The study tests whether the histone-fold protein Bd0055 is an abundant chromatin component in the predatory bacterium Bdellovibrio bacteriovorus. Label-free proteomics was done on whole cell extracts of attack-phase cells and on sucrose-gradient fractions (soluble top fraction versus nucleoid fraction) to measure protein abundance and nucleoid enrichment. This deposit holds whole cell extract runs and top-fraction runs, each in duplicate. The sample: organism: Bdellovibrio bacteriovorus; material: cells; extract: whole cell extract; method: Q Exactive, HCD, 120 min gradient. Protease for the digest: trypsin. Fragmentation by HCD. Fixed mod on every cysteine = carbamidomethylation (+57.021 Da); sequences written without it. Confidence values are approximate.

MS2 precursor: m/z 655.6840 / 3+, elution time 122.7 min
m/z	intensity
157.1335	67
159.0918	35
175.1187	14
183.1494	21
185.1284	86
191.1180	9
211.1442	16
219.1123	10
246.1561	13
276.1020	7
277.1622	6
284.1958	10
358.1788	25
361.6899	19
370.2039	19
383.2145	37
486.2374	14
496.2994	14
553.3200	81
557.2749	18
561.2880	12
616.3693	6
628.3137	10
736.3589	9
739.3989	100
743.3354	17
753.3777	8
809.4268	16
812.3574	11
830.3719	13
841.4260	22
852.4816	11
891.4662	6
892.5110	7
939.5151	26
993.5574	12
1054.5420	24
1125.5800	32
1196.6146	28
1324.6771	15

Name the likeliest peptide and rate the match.
AIVPLM[Oxidation]QAADSIWGIHAR
Confidence in the match: 0.99

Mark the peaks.
175.1187,y1
246.1561,y2
383.2145,y3
496.2994,y4
553.3200,y5
277.1622,y5^2
739.3989,y6
370.2039,y6^2
852.4816,y7
939.5151,y8
1054.5420,y9
1125.5800,y10
1196.6146,y11
1324.6771,y12
736.3589,y13^2
841.4260,y15^2
561.2880,y15^3
185.1284,b2
284.1958,b3
361.6899,y6-NH3^2
809.4268,y15-CH4SO^2
157.1335,a2
183.1494,PL-CO internal
211.1442,PL internal
276.1020,M[Oxidation]Q internal
358.1788,PLM[Oxidation] internal
486.2374,PLM[Oxidation]Q internal
557.2749,PLM[Oxidation]QA internal
628.3137,PLM[Oxidation]QAA internal
159.0918,immonium W